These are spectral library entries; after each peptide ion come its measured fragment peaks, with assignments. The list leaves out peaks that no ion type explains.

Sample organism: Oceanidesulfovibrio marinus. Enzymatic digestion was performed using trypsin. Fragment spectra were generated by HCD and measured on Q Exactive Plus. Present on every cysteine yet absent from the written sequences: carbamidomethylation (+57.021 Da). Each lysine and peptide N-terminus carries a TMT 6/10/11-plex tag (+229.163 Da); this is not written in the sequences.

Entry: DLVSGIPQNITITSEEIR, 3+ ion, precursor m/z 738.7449
101.071 [25] <Imm-Q>
175.119 [148] <y1>
187.143 [34] <internal-IT-CO>
198.123 [94] <internal-PQ-CO>
215.139 [42] <internal-IT>
226.118 [450] <internal-PQ>
230.170 [83] <whole tag>
243.108 [37] <internal-QN>
288.202 [130] <y2>
340.161 [530] <internal-PQN>
345.196 [49] <b1>
417.244 [51] <y3>
430.286 [25] <a2>
453.244 [187] <internal-IPQN>
458.279 [109] <b2>
546.286 [29] <y4>
557.348 [130] <b3>
633.318 [103] <y5>
644.380 [79] <b4>
692.358 [110] <y12-NH3(2+)>
700.872 [108] <y12(2+)>
701.403 [728] <b5>
734.366 [300] <y6>
786.491 [259] <a6>
814.486 [1000] <b6>
847.451 [213] <y7>
948.498 [641] <y8>
1039.600 [33] <b8>
1061.581 [106] <y9>
1158.595 [25] <y10-NH3>
1175.625 [198] <y10>
1286.656 [23] <y11-NH3>
1303.671 [27] <y11>
1400.737 [67] <y12>
P(correct): 99%